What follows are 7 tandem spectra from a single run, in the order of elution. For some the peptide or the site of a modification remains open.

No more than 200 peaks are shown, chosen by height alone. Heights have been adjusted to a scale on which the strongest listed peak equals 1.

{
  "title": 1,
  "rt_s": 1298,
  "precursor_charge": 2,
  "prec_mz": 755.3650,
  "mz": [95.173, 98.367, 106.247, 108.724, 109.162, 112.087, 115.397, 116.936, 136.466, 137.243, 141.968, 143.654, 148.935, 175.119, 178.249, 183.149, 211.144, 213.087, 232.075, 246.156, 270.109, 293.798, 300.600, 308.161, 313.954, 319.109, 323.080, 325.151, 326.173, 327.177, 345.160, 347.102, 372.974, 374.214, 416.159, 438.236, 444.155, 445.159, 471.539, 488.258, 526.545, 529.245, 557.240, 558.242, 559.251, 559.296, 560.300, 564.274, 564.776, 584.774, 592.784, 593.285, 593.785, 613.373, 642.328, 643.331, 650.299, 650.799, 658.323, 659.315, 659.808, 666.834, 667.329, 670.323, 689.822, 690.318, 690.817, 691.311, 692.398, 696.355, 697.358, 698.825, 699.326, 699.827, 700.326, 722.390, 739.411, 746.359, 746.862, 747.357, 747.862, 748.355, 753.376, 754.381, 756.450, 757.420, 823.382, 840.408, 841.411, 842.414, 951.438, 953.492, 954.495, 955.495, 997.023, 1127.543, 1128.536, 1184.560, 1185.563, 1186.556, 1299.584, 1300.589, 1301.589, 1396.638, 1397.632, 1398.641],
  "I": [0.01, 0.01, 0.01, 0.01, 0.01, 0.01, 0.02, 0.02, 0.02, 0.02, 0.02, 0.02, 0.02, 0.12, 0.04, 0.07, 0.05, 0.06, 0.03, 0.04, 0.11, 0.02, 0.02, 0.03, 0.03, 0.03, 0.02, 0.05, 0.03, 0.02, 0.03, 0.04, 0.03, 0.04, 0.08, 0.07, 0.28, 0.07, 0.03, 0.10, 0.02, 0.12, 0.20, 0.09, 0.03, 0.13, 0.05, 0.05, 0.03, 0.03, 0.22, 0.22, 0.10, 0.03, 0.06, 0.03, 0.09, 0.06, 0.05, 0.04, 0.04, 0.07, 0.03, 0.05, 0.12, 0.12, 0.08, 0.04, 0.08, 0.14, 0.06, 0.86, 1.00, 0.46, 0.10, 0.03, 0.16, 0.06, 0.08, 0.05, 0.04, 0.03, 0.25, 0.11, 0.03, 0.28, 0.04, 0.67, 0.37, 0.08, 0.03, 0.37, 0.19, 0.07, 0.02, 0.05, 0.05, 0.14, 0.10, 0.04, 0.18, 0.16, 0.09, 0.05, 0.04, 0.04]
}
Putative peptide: unassigned

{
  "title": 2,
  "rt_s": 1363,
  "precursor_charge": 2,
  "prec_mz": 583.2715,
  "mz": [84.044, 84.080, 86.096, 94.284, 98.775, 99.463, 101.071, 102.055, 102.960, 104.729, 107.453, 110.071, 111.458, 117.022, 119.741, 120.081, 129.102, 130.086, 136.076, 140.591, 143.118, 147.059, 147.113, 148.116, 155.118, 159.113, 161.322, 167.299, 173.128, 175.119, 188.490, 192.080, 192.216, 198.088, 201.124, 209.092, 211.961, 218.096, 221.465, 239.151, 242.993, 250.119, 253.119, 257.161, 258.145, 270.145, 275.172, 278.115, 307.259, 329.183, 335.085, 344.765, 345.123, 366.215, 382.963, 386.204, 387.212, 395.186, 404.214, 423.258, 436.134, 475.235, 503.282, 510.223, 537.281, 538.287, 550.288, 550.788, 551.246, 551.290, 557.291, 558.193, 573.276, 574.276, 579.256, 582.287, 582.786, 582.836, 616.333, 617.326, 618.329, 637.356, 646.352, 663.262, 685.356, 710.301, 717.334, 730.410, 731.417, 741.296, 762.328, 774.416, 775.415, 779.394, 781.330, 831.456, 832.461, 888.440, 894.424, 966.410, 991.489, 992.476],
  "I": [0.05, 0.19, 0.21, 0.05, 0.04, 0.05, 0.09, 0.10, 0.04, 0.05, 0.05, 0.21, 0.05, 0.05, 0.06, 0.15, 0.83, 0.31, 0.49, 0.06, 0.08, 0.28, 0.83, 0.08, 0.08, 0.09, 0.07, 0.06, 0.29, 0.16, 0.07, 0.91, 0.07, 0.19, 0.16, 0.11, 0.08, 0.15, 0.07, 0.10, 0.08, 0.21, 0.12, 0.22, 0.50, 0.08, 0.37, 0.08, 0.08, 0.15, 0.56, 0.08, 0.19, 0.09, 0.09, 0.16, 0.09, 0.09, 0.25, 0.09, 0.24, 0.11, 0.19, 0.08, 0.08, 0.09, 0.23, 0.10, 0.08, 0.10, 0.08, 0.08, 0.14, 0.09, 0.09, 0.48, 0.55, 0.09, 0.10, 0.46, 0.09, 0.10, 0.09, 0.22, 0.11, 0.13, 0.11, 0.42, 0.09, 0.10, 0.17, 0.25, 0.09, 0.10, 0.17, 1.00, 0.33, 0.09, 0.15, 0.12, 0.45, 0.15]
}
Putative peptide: [+43.0058]-MC[+57.0215]TLNVEQK, 90%
Modifications: carbamylation on the N-terminus and carbamidomethylation on C2; Monoisotopic mass: 1164.5267 Da
Ions assigned: 147.113 = y1+ | 275.172 = y2+ | 404.214 = y3+ | 503.282 = y4+ | 617.326 = y5+ | 730.410 = y6+ | 831.456 = y7+ | 991.489 = y8+ | 335.085 = b2+ | 436.134 = b3+ | 663.262 = b5+ | 762.328 = b6+ | 129.102 = y1-H2O+ | 130.086 = y1-NH3+ | 257.161 = y2-H2O+ | 258.145 = y2-NH3+ | 386.204 = y3-H2O+ | 147.059 = a1+ | 329.183 = internal-TLN | 84.044 = imm(E-H2O) | 84.080 = imm(K-NH3) | 86.096 = imm(L/I) | 101.071 = imm(Q) | 102.055 = imm(E) | 148.116 = y1+ M+1 | 387.212 = y3-H2O+ M+1 | 618.329 = y5+ M+1 | 731.417 = y6+ M+1 | 832.461 = y7+ M+1

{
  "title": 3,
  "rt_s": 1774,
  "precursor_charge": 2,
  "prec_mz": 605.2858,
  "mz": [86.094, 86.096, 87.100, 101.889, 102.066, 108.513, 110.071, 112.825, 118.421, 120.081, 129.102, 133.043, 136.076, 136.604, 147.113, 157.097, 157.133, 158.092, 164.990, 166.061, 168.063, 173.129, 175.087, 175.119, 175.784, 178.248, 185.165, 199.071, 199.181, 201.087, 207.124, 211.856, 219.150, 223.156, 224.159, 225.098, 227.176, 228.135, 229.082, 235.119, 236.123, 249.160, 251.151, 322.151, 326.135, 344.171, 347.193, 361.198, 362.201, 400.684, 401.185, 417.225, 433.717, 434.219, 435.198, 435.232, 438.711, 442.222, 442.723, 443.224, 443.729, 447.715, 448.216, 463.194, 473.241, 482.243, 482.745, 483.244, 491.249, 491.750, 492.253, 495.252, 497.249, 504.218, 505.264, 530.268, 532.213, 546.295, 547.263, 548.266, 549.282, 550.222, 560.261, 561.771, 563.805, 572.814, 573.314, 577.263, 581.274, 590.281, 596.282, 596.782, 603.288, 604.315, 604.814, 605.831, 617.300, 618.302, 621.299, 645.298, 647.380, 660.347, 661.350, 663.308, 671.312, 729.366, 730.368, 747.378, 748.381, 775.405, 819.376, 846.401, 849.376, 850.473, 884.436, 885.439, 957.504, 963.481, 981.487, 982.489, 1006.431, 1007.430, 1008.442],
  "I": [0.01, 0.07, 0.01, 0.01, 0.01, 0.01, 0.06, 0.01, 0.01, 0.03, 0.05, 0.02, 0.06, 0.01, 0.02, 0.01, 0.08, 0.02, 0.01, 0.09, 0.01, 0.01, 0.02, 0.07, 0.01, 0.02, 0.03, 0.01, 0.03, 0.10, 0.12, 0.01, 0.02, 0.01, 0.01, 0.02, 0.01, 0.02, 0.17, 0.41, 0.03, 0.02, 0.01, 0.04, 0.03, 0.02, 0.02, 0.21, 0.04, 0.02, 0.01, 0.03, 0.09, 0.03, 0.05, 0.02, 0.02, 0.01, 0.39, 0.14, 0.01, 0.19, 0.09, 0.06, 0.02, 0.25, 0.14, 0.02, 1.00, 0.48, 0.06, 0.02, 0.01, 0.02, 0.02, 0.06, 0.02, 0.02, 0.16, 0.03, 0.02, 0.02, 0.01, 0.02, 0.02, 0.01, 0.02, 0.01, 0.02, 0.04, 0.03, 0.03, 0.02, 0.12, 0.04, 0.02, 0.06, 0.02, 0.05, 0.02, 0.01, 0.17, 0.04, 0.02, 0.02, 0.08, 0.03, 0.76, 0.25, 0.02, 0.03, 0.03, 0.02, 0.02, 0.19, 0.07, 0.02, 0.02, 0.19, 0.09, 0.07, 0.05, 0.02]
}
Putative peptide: [+26.0157]-SDPHSLGEWR, 70%
Ions assigned: 175.119 = y1+ | 361.198 = y2+ | 547.263 = y4+ | 660.347 = y5+ | 747.378 = y6+ | 884.436 = y7+ | 442.723 = y7++ | 981.487 = y8+ | 491.249 = y8++ | 229.082 = b2+ | 326.135 = b3+ | 463.194 = b4+ | 550.222 = b5+ | 663.308 = b6+ | 849.376 = b8+ | 158.092 = y1-NH3+ | 344.171 = y2-NH3+ | 729.366 = y6-H2O+ | 433.717 = y7-H2O++ | 963.481 = y8-H2O+ | 482.243 = y8-H2O++ | 532.213 = b5-H2O+ | 645.298 = b6-H2O+ | 201.087 = a2+ | 435.198 = a4+ | 596.282 = p-H2O++ | 207.124 = internal-PH-CO | 225.098 = internal-HS | 235.119 = internal-PH | 322.151 = internal-PHS | 435.232 = internal-PHSL | 492.253 = internal-PHSLG | 621.299 = internal-PHSLGE | 86.096 = imm(L/I) | 110.071 = imm(H) | 87.100 = imm(L/I) M+1 | 236.123 = internal-PH M+1 | 362.201 = y2+ M+1 | 434.219 = y7-H2O++ M+1 | 443.224 = y7++ M+1 | 443.729 = y7++ M+2 | 482.745 = y8-H2O++ M+1 | 483.244 = y8-H2O++ M+2 | 491.750 = y8++ M+1 | 548.266 = y4+ M+1 | 596.782 = p-H2O++ M+1 | 661.350 = y5+ M+1 | 730.368 = y6-H2O+ M+1 | 748.381 = y6+ M+1 | 885.439 = y7+ M+1 | 982.489 = y8+ M+1

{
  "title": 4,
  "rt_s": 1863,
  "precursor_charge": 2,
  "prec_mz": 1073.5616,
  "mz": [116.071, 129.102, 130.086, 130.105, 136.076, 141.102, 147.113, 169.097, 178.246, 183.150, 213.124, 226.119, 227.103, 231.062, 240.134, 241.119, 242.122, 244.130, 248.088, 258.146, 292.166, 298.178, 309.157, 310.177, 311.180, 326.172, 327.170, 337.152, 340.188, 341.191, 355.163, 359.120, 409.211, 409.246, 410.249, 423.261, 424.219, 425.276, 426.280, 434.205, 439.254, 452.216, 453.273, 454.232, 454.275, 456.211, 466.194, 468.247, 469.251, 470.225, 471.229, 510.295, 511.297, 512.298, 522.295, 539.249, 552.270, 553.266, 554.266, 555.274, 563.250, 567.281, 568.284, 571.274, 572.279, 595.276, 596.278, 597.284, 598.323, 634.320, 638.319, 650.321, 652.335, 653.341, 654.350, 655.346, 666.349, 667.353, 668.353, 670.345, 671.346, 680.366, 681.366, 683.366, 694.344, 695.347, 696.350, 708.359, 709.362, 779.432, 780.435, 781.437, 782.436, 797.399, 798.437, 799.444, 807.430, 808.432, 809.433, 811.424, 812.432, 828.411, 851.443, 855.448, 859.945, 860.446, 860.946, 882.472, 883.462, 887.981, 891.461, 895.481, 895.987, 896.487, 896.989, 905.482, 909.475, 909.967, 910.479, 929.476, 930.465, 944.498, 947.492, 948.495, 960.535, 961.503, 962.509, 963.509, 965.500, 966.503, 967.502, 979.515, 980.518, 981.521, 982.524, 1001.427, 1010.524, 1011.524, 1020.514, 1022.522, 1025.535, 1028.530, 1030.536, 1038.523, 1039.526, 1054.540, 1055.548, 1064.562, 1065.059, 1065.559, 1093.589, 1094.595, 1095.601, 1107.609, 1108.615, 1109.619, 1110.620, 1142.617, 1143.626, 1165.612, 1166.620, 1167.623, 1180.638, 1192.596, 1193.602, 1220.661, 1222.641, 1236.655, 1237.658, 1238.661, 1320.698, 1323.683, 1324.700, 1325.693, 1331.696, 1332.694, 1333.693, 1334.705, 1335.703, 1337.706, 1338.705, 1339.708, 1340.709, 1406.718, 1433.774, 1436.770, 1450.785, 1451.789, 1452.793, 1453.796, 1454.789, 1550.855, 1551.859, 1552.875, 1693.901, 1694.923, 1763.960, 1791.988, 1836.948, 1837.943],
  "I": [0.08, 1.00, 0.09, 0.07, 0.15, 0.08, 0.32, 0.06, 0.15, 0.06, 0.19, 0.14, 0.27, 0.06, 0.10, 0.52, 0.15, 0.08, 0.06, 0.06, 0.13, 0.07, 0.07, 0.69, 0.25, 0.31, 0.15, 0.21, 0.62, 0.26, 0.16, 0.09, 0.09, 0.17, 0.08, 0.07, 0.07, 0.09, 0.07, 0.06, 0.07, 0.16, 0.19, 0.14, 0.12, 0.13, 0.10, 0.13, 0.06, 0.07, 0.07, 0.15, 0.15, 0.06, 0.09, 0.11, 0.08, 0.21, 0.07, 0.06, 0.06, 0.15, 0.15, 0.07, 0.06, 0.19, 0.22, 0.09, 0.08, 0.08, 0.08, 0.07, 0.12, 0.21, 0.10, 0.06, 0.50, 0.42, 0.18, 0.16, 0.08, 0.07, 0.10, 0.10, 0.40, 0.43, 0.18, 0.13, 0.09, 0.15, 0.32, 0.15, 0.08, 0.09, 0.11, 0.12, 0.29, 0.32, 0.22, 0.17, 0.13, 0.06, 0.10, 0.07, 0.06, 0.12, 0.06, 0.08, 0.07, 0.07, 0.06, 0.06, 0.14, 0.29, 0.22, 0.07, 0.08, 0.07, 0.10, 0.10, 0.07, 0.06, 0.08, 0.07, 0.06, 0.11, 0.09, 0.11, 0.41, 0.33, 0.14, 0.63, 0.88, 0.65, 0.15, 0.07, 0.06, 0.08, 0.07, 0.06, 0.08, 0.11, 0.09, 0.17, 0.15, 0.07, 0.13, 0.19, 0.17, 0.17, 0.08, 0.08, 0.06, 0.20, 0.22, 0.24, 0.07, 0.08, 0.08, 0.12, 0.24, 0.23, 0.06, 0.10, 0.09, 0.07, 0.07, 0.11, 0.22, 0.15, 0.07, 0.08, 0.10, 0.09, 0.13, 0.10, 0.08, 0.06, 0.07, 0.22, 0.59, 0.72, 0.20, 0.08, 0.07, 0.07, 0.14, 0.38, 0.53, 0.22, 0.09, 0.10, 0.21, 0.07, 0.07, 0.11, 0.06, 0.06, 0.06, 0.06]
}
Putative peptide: no peptide assigned

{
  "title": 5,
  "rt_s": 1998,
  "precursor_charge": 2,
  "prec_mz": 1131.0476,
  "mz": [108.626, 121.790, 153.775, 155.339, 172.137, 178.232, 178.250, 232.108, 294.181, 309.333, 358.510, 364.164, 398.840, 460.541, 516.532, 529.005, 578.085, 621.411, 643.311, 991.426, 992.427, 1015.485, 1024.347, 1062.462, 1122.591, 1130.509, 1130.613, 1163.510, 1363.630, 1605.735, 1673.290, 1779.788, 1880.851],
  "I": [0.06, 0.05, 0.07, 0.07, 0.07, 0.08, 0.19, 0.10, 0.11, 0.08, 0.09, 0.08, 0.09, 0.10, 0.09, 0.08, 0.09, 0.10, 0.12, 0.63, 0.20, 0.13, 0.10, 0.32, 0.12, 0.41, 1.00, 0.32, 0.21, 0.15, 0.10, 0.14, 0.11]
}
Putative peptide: LGPLTSSNQSLTAPASNNE[+57.0215]M[+15.9949]R, 35%
Ions assigned: 991.426 = y8+ | 1062.462 = y9+ | 1163.510 = y10+ | 1363.630 = y12+ | 1605.735 = y14+ | 1779.788 = y16+ | 1880.851 = y17+ | 992.427 = y8+ M+1

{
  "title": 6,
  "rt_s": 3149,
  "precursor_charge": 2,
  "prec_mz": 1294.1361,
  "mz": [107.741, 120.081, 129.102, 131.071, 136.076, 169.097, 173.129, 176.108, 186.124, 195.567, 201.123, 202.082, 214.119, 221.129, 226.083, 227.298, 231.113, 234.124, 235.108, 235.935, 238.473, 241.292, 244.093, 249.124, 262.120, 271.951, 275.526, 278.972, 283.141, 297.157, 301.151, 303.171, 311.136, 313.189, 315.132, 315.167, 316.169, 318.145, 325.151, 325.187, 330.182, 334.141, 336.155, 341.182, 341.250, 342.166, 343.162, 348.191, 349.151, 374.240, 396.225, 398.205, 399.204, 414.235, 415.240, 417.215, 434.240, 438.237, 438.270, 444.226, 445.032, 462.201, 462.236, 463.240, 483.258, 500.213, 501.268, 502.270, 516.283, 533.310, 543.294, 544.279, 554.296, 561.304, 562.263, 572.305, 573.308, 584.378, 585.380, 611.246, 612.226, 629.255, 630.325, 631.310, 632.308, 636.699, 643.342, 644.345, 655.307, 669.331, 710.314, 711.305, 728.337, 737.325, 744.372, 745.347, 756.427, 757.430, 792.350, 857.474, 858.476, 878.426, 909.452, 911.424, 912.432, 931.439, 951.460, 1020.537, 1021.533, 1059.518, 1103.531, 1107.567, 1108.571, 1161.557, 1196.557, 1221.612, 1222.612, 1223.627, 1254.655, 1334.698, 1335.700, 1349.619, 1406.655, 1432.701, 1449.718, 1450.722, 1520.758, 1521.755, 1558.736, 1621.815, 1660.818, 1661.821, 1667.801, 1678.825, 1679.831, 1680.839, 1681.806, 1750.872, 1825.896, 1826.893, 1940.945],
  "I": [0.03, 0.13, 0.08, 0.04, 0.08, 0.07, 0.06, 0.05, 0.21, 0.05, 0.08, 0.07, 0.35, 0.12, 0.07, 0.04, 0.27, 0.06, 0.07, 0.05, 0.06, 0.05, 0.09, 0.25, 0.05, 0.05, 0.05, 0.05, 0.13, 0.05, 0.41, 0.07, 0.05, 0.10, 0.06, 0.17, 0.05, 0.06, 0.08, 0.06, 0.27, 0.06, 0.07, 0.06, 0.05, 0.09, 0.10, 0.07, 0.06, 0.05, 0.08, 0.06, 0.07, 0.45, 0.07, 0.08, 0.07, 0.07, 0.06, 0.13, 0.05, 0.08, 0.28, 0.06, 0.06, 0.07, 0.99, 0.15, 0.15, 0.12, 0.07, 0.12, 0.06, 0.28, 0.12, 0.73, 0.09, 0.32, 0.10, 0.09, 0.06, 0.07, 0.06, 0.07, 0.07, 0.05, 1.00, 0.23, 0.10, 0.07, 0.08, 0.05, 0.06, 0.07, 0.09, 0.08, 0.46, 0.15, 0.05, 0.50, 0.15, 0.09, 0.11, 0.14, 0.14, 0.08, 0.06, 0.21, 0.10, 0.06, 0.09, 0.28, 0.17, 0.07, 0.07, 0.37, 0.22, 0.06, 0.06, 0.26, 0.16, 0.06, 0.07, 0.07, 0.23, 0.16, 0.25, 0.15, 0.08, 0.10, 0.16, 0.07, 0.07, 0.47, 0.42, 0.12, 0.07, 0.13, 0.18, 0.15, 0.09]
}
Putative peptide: no confident match

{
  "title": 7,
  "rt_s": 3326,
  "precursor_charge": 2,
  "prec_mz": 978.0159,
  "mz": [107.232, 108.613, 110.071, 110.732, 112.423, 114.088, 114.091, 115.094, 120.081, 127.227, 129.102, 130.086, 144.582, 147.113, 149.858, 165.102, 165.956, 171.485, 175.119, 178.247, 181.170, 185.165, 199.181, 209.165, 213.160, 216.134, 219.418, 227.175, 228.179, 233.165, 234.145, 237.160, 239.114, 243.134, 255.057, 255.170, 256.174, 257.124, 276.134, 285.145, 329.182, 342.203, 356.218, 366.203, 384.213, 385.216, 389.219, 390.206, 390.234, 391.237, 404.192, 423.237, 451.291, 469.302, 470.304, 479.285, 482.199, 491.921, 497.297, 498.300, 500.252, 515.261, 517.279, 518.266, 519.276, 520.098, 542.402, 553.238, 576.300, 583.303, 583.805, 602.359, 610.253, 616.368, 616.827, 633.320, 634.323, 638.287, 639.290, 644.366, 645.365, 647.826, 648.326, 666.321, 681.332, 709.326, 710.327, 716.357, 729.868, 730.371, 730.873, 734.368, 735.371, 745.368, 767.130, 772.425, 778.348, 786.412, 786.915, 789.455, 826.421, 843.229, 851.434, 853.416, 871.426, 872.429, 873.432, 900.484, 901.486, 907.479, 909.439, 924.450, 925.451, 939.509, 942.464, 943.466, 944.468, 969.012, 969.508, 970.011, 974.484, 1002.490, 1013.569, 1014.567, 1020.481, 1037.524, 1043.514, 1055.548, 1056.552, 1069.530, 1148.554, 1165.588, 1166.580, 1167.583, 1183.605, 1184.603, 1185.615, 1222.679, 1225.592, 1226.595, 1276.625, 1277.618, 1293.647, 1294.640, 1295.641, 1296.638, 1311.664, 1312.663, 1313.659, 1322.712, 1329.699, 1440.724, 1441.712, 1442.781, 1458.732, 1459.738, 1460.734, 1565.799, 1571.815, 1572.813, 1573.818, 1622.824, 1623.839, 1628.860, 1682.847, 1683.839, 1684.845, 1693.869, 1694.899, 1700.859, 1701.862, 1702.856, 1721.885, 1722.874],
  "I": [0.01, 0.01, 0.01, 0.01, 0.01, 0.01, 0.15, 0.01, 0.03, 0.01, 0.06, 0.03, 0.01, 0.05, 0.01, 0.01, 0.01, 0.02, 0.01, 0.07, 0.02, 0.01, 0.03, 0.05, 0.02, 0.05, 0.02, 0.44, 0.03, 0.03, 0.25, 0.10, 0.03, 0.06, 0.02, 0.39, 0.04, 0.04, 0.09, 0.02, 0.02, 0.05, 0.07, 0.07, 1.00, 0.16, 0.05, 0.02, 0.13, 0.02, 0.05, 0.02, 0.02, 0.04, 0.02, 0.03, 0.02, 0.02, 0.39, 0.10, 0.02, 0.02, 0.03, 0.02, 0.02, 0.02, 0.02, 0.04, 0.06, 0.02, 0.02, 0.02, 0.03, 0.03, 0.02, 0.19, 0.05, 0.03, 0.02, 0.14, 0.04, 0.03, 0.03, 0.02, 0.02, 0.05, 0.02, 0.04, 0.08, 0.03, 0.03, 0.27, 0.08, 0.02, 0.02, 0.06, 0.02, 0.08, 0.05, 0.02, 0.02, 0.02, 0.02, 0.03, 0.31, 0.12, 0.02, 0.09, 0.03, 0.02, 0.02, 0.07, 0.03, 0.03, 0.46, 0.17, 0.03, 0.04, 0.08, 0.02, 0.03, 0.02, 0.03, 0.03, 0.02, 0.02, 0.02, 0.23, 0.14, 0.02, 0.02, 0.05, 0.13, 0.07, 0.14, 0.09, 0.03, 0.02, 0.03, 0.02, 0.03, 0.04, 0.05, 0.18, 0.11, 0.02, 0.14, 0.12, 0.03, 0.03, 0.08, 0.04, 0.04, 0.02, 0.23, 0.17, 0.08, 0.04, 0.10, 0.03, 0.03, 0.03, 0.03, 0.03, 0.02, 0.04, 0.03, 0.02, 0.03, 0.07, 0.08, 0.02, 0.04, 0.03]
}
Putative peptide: [+42.0106]-VLELFQQIAHTGGEGVSK, 80%
Ions assigned: 147.113 = y1+ | 234.145 = y2+ | 390.234 = y4+ | 519.276 = y5+ | 576.300 = y6+ | 633.320 = y7+ | 734.368 = y8+ | 871.426 = y9+ | 942.464 = y10+ | 1055.548 = y11+ | 1183.605 = y12+ | 1311.664 = y13+ | 1458.732 = y14+ | 729.868 = y14++ | 1571.815 = y15+ | 786.412 = y15++ | 1700.859 = y16+ | 907.479 = y17++ | 255.170 = b2+ | 384.213 = b3+ | 497.297 = b4+ | 644.366 = b5+ | 772.425 = b6+ | 900.484 = b7+ | 1013.569 = b8+ | 1322.712 = b11+ | 1565.799 = b14+ | 1622.824 = b15+ | 1721.885 = b16+ | 129.102 = y1-H2O+ | 130.086 = y1-NH3+ | 216.134 = y2-H2O+ | 716.357 = y8-H2O+ | 853.416 = y9-H2O+ | 924.450 = y10-H2O+ | 1165.588 = y12-H2O+ | 1166.580 = y12-NH3+ | 583.303 = y12-H2O++ | 1293.647 = y13-H2O+ | 1294.640 = y13-NH3+ | 647.826 = y13-NH3++ | 1440.724 = y14-H2O+ | 1441.712 = y14-NH3+ | 1682.847 = y16-H2O+ | 1683.839 = y16-NH3+ | 237.160 = b2-H2O+ | 366.203 = b3-H2O+ | 479.285 = b4-H2O+ | 114.091 = a1+ | 227.175 = a2+ | 356.218 = a3+ | 469.302 = a4+ | 616.368 = a5+ | 969.012 = p-H2O++ | 969.508 = p-NH3++ | 239.114 = internal-HT | 243.134 = internal-LE | 257.124 = internal-QQ | 276.134 = internal-FQ | 389.219 = internal-LFQ | 404.192 = internal-FQQ | 423.237 = internal-IAHT | 517.279 = internal-LFQQ | 110.071 = imm(H) | 120.081 = imm(F) | 115.094 = a1+ M+1 | 228.179 = a2+ M+1 | 256.174 = b2+ M+1 | 385.216 = b3+ M+1 | 391.237 = y4+ M+1 | 470.304 = a4+ M+1 | 498.300 = b4+ M+1 | 583.805 = y12-H2O++ M+1 | 634.323 = y7+ M+1 | 645.365 = b5+ M+1 | 648.326 = y13-NH3++ M+1 | 730.371 = y14++ M+1 | 730.873 = y14++ M+2 | 735.371 = y8+ M+1 | 786.915 = y15++ M+1 | 872.429 = y9+ M+1 | 873.432 = y9+ M+2 | 901.486 = b7+ M+1 | 925.451 = y10-H2O+ M+1 | 943.466 = y10+ M+1 | 944.468 = y10+ M+2 | 970.011 = p-NH3++ M+1 | 1014.567 = b8+ M+1 | 1056.552 = y11+ M+1 | 1167.583 = y12-NH3+ M+1 | 1184.603 = y12+ M+1 | 1185.615 = y12+ M+2 | 1295.641 = y13-NH3+ M+1 | 1296.638 = y13-NH3+ M+2 | 1312.663 = y13+ M+1 | 1313.659 = y13+ M+2 | 1459.738 = y14+ M+1 | 1460.734 = y14+ M+2 | 1572.813 = y15+ M+1 | 1573.818 = y15+ M+2 | 1623.839 = b15+ M+1 | 1684.845 = y16-NH3+ M+1 | 1701.862 = y16+ M+1 | 1702.856 = y16+ M+2 | 1722.874 = b16+ M+1

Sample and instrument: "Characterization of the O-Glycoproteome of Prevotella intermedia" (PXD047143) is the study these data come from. Sample organism: Prevotella intermedia ATCC 25611 = DSM 20706. Sample conditions: strain: ATCC 25611. The proteins were cleaved with trypsin. Acquired on Orbitrap Fusion Lumos.